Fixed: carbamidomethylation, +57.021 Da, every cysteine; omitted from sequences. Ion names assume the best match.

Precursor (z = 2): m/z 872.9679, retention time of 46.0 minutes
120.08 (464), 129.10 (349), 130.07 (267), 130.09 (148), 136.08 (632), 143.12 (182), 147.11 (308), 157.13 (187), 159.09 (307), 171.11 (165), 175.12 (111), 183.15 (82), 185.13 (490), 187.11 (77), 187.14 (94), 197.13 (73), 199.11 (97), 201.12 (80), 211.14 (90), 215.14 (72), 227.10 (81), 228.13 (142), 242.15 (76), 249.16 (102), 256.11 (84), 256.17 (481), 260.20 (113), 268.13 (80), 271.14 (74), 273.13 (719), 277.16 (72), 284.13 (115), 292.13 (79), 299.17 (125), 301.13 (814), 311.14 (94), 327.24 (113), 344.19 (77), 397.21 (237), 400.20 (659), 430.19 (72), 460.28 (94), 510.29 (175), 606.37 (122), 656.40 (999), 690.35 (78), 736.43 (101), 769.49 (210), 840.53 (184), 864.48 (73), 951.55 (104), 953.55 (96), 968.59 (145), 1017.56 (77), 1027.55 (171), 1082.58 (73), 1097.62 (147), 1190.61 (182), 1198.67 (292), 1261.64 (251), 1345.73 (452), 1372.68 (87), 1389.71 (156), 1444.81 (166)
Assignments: immonium F 120.08; y1-H2O 129.10; y1-NH3 130.09; y1 147.11; internal-AL-CO 157.13; immonium W 159.09; internal-LP-CO 183.15; internal-AL 185.13; internal-LP 211.14; y2 260.20; a2 273.13; b2 301.13; internal-LPAD 397.21; b3 400.20; internal-PADLI 510.29; y6 656.40; y7 769.49; y8 840.53; y9-NH3 951.55; y10 1097.62; y11 1198.67; y12 1345.73; y13 1444.81
Leading candidate: NWVFTEQALPADLIK (99%)
Molecular formula: C82H125N19O23 | Calculated mass: 1743.9196 Da | Precursor mass error: +1.0 ppm | Backbone bonds with an ion: 9 of 14 | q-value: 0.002 | Order not shown by the fragments: N1-W2, E6-Q7, P10-L13

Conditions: The proteins had been digested by trypsin. Recorded with HCD fragmentation (instrument: Q Exactive HF).